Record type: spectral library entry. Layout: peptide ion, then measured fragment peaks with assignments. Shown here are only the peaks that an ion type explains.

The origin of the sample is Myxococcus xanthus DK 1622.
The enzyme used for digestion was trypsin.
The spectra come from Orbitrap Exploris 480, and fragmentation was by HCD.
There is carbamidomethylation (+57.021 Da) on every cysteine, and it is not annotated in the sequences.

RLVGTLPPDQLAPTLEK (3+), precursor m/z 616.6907
310.14|94 "internal-PPD"; 438.20|130 "internal-PPDQ"; 527.33|198 "b5"; 587.34|239 "y5"; 604.83|766 "y11(2+)"; 612.42|318 "a6"; 622.32|112 "internal-PPDQLA"; 640.41|1000 "b6"
658.38|231 "y6"; 771.46|99 "y7"; 899.52|58 "y8"; 949.54|81 "b9"; 1014.54|97 "y9"; 1077.61|75 "b10"; 1111.60|251 "y10"
Probability: 0.99